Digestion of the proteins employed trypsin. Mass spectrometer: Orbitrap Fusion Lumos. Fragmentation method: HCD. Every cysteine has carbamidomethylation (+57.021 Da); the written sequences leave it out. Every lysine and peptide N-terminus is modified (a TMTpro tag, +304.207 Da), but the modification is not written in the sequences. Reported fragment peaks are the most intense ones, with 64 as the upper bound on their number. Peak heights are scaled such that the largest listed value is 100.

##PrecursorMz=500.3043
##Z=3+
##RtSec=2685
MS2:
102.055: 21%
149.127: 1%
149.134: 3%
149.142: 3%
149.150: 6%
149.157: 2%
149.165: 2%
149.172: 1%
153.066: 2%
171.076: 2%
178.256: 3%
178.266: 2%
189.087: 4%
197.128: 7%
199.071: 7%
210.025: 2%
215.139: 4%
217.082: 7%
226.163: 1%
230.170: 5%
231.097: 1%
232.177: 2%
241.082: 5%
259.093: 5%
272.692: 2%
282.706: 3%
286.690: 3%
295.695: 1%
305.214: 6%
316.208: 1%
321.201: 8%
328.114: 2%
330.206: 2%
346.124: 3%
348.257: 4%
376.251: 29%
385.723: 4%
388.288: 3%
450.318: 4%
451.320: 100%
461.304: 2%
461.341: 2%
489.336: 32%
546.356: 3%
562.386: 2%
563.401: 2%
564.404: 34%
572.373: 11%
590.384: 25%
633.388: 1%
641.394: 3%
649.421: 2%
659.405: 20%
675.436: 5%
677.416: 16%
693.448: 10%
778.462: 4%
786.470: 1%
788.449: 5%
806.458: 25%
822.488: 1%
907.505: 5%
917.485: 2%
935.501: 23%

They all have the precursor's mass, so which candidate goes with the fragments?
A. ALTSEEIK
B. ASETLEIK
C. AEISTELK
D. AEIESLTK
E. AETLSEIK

Candidate A.

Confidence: near certain
Peak assignments: y(1) = 451.320, y(2) = 564.404, b(2) = 489.336, b(1) = 376.251, b(5) = 806.458, b(3) = 590.384, b(6) = 935.501, imm(E) = 102.055, b(4)-H2O = 659.405, b(4) = 677.416, b(3)-H2O = 572.373, y(3) = 693.448, int(SE) = 217.082, int(LT-H2O) = 197.128, int(SE-H2O) = 199.071, intact tag = 305.214, b(5)-H2O = 788.449, int(EE-H2O) = 241.082, int(EE) = 259.093, y(3)-H2O = 675.436, a(6) = 907.505, int(TS) = 189.087, a(5) = 778.462, int(LT) = 215.139, a(1) = 348.257, int(SEE) = 346.124, y(2)²⁺ = 282.706, a(3) = 562.386, int(TS-H2O) = 171.076, a(2) = 461.341, a(4) = 649.421, int(SEE-H2O) = 328.114, b(6)-H2O = 917.485, y(4) = 822.488, y(1)²⁺ = 226.163, int(EE-CO) = 231.097